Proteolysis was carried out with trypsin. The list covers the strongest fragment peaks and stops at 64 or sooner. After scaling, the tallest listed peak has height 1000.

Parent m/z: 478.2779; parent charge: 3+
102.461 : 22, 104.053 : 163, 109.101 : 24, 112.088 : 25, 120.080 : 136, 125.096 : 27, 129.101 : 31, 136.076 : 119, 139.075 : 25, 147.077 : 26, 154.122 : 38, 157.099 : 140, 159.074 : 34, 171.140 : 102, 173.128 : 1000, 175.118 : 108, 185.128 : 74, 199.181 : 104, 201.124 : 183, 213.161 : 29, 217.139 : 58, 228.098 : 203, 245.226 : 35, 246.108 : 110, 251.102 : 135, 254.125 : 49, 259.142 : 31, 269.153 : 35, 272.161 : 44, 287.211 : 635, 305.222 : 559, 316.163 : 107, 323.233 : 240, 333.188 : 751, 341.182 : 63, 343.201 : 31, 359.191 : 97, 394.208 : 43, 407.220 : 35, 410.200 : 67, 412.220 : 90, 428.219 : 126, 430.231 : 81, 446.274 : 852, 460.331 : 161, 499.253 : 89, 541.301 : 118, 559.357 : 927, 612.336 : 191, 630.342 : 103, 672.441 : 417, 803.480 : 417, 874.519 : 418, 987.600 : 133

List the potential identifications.
  SISSALAMILLGTR, probability 0.98

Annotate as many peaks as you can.
104.053 (imm M) | 112.088 (imm R-NH3) | 173.128 (a2) | 175.118 (y1) | 185.128 (int(AL)) | 201.124 (b2) | 228.098 (int(SSA-H2O)) | 246.108 (int(SSA)) | 259.142 (y2-NH3) | 272.161 (int(SAL)) | 316.163 (y3-NH3) | 333.188 (y3) | 359.191 (int(ISSA)) | 428.219 (b5-H2O) | 446.274 (y4) | 541.301 (b6-H2O) | 559.357 (y5) | 612.336 (b7-H2O) | 630.342 (b7) | 672.441 (y6) | 803.480 (y7) | 874.519 (y8) | 987.600 (y9)

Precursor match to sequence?
Expected m/z 478.2779; deviation 0.0 ppm.